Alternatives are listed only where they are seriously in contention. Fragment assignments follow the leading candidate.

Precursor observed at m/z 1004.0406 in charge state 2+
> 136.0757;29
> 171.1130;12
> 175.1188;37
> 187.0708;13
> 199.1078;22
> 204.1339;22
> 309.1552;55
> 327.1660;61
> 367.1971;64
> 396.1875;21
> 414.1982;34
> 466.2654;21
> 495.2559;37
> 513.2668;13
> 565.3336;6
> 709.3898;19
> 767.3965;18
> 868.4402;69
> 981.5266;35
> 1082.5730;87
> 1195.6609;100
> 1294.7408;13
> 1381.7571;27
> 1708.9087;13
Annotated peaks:
204.1339 → y2
367.1971 → y3
466.2654 → y4
565.3336 → y5
767.3965 → y7
868.4402 → y8
981.5266 → y9
1082.5730 → y10
1195.6609 → y11
1381.7571 → y13
187.0708 → b2
171.1130 → internal-PT-CO
199.1078 → internal-PT
309.1552 → internal-PTQ-H2O
327.1660 → internal-PTQ
414.1982 → internal-PTQS
513.2668 → internal-PTQSV
136.0757 → imm Y
Assignment: DAIPTQSVLTITSN[+0.9840]VVYGK
Match probability: 0.98
Mass error: +4.7 ppm
Explained intensity: 83%
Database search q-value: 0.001
Precursor neutral mass: 2006.067 Da

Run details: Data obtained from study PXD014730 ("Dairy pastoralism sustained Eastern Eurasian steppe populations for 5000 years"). Conditions of this sample: organism: Homo sapiens (ancient); material: dental calculus; extract: demineralized, SP3 protein extraction. The proteins underwent trypsin digestion. Spectra from Q Exactive.